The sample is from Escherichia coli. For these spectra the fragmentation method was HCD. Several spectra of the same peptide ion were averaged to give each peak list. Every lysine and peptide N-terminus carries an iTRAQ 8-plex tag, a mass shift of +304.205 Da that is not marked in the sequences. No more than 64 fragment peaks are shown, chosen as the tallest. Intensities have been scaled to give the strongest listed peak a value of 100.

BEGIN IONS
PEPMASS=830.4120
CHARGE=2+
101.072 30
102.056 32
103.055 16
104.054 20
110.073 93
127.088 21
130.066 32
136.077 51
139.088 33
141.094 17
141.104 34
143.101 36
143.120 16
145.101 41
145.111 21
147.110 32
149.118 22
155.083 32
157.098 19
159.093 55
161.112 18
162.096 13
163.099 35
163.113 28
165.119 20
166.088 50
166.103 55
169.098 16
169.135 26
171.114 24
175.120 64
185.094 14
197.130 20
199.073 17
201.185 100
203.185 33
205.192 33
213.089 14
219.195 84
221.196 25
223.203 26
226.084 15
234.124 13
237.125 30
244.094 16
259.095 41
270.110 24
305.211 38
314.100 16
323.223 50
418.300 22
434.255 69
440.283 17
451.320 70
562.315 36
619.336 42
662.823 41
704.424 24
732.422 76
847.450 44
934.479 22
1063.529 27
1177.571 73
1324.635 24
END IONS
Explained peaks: y(1) +F 166.088, y(2) +A 237.125, b(1) +E 434.255, b(2) +Q 562.315, b(3) +G 619.336, b(4) +L 732.422, b(5) +N(+0.98) 847.450, b(6) +S 934.479, b(7) +E 1063.529, b(8) +N 1177.571, b(9) +F 1324.635, a(4) 704.424, Imm-Q 101.072, Imm-E 102.056, intact tag 305.211
Likeliest peptide: EQGLN(+0.98)SENFVAF
Confidence in the match: 99%
Theoretical neutral mass: 1658.8095 Da
Intensity explained: 28%
Bonds covered: 11 of 11
From protein: Phosphoenolpyruvate carboxykinase (ATP) (pckA, P22259)
Taxon: Escherichia coli